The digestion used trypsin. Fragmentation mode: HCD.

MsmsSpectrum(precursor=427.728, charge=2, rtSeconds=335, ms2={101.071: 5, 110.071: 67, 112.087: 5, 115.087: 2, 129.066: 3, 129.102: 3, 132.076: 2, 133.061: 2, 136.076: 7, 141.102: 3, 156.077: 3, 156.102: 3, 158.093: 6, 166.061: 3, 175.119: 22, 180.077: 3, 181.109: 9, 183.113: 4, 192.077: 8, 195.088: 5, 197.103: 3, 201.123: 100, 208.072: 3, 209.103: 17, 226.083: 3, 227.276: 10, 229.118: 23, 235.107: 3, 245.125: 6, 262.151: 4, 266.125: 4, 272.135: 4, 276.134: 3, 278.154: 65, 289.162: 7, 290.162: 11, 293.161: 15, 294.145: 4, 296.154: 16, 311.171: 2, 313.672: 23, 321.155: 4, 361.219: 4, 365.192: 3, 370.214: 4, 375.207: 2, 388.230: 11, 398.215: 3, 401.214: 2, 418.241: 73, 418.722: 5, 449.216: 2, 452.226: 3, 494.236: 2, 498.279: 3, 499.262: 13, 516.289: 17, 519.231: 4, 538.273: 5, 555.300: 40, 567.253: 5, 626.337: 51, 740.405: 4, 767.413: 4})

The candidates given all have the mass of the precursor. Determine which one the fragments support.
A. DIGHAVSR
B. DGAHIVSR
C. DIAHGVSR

(C)
Matched b and y ions per candidate: 8 for A, 5 for B and 11 for C.

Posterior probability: 0.99
Explained peaks:
175.12 → y1
262.15 → y2
361.22 → y3
418.24 → y4
555.30 → y5
278.15 → y5^2
626.34 → y6
313.67 → y6^2
370.21 → y7^2
229.12 → b2
494.24 → b5
158.09 → y1-NH3
245.13 → y2-NH3
401.21 → y4-NH3
538.27 → y5-NH3
201.12 → a2
418.72 → p-H2O^2
181.11 → internal AH-CO
195.09 → internal HG
209.10 → internal AH
266.13 → internal AHG
365.19 → internal AHGV
110.07 → Imm-H
112.09 → Imm-R-NH3